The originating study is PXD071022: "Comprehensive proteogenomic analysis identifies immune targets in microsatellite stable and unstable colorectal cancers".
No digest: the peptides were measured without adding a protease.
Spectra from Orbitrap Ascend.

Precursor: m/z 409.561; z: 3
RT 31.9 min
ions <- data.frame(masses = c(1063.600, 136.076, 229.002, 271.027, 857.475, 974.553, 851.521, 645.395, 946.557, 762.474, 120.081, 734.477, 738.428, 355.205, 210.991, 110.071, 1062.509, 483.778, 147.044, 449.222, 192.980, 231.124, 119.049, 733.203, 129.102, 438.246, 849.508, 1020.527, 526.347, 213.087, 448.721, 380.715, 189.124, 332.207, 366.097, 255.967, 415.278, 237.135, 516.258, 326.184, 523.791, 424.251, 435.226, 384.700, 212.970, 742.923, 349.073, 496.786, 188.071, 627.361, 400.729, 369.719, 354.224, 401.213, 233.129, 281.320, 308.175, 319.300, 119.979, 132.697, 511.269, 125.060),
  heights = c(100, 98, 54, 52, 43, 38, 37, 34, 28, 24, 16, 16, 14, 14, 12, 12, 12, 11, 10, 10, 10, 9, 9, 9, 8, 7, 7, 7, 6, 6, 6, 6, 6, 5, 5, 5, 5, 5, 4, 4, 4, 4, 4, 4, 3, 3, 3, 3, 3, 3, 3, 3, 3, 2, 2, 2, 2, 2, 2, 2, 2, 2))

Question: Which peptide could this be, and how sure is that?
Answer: YPDIRQKHVA
Probability correct: 0.99

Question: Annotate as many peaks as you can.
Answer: 110.071 = immonium H, 136.076 = immonium Y, 189.124 = y2+, 233.129 = a2+, 326.184 = y3+, 355.205 = y9+++, 369.719 = y6++, 483.778 = y8++, 511.269 = b8-NH3++, 523.791 = y9-NH3++, 526.347 = int(IRQK), 738.428 = y6+, 851.521 = y7+, 1020.527 = b8-H2O+, 1063.600 = y9+